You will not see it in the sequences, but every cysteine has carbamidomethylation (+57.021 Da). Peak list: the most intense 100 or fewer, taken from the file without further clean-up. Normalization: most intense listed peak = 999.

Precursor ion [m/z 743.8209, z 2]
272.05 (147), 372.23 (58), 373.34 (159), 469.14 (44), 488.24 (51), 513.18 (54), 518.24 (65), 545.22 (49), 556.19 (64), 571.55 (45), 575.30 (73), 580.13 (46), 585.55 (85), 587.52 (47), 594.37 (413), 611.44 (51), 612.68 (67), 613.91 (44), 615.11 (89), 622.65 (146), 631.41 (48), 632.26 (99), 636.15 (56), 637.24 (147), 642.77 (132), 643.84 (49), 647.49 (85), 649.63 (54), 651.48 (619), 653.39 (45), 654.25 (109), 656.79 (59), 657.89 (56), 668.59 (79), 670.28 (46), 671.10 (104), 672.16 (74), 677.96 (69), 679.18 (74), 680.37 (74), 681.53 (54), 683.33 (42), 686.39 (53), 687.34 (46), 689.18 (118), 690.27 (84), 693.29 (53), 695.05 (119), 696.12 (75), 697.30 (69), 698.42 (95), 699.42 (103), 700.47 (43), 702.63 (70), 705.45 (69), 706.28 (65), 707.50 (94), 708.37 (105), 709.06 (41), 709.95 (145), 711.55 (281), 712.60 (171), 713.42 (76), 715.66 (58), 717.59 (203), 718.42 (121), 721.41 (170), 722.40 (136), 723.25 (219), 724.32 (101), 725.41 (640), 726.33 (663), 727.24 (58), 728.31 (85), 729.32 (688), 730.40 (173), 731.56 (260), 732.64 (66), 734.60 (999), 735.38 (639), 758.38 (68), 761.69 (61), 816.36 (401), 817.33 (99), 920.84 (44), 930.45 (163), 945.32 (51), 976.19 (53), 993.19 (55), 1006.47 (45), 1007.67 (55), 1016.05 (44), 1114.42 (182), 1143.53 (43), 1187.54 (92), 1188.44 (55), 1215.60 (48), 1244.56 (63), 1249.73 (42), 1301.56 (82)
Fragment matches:
| m/z | ion |
|---|---|
| 272.05 | y2 or a4 |
| 373.34 | y3 |
| 488.24 | y4 |
| 575.30 | y5 |
| 594.37 | y11^2 |
| 632.26 | y6 |
| 651.48 | y13^2 |
| 654.25 | b7-17 |
| 729.32 | y7 |
| 730.40 | y7 isotope |
| 734.60 | p-18^2 |
| 758.38 | b8 |
| 816.36 | y8 |
| 817.33 | y8 isotope |
| 930.45 | y9 |
| 1114.42 | b12 |
| 1187.54 | y11 |
| 1188.44 | y11 isotope |
| 1215.60 | b13 |
| 1244.56 | y12 |
| 1301.56 | y13 |
What it could be:
#1 GQGGPCNSPGSDTPR, 99%
Formula: C57H91N21O24S | Share of listed intensity explained: 37% | Bonds covered: 11 of 14 | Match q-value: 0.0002 | Order not shown by the fragments: G1-Q2, P5-C6, P14-R15

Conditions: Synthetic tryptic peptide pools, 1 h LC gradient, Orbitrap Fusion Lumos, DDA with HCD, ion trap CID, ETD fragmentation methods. Conditions of this sample: run type: standard; material: synthetic tryptic peptide pool. The data were collected using CID fragmentation. The fragment scans are low resolution (about ±0.5 m/z). Sample: chemically synthesised peptides.